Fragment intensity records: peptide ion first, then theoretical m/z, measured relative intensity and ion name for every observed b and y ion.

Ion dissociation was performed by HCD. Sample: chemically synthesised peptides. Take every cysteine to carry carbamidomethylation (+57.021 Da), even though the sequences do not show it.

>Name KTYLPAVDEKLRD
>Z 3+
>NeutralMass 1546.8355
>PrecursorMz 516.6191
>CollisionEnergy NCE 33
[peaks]
pico m/z 1155.637, int. 32 [y10]
pico m/z 1042.553, int. 351 [y9]
pico m/z 945.500, int. 64 [y8]
pico m/z 888.483, int. 43 [b8]
pico m/z 874.463, int. 106 [y7]
pico m/z 775.394, int. 330 [y6]
pico m/z 710.378, int. 128 [y12 2+]
pico m/z 674.387, int. 191 [b6]
pico m/z 660.367, int. 213 [y5]
pico m/z 659.854, int. 74 [y11 2+]
pico m/z 578.322, int. 181 [y10 2+]
pico m/z 531.325, int. 106 [y4]
pico m/z 521.780, int. 999 [y9 2+]
pico m/z 506.297, int. 159 [b4]
pico m/z 473.254, int. 43 [y8 2+]
pico m/z 437.735, int. 85 [y7 2+]
pico m/z 403.230, int. 149 [y3]
pico m/z 388.201, int. 106 [y6 2+]
pico m/z 330.687, int. 106 [y5 2+]
pico m/z 302.179, int. 43 [b5 2+]
pico m/z 290.146, int. 96 [y2]
pico m/z 266.166, int. 21 [y4 2+]
pico m/z 230.150, int. 21 [b2]
pico m/z 134.045, int. 149 [y1]
$$$$

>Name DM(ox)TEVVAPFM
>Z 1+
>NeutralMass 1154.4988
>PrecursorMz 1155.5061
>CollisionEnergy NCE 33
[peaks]
pico m/z 691.297, int. 140 [b6]
pico m/z 592.228, int. 689 [b5]
pico m/z 493.160, int. 999 [b4]
pico m/z 465.217, int. 280 [y4]
pico m/z 394.180, int. 809 [y3]
pico m/z 364.117, int. 549 [b3]
pico m/z 297.127, int. 360 [y2]
pico m/z 263.070, int. 959 [b2]
$$$$

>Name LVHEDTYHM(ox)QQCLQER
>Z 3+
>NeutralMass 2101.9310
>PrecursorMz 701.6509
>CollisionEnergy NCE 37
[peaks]
pico m/z 1245.546, int. 57 [y9]
pico m/z 1108.487, int. 228 [y8]
pico m/z 961.452, int. 999 [y7]
pico m/z 945.897, int. 114 [y14 2+]
pico m/z 877.367, int. 71 [y13 2+]
pico m/z 858.399, int. 71 [b7]
pico m/z 836.366, int. 271 [b13 2+]
pico m/z 833.393, int. 771 [y6]
pico m/z 812.846, int. 43 [y12 2+]
pico m/z 705.335, int. 785 [y5]
pico m/z 695.336, int. 57 [b6]
pico m/z 623.277, int. 228 [y9 2+]
pico m/z 545.304, int. 314 [y4]
pico m/z 498.233, int. 71 [b8 2+]
pico m/z 432.220, int. 314 [y3]
pico m/z 350.219, int. 500 [b3]
pico m/z 304.162, int. 214 [y2]
pico m/z 213.160, int. 57 [b2]
pico m/z 175.119, int. 471 [y1]
$$$$

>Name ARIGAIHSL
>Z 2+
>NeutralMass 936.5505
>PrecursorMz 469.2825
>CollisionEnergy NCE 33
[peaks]
pico m/z 719.431, int. 80 [b7]
pico m/z 710.420, int. 10 [y7]
pico m/z 597.336, int. 20 [y6]
pico m/z 582.372, int. 999 [b6]
pico m/z 469.277, int. 450 [y4]
pico m/z 403.735, int. 320 [b8 2+]
pico m/z 360.219, int. 410 [b7 2+]
pico m/z 356.193, int. 110 [y3]
pico m/z 228.146, int. 30 [b2]
pico m/z 219.134, int. 140 [y2]
pico m/z 132.102, int. 50 [y1]
pico m/z 110.071, int. 999 [imm H]
$$$$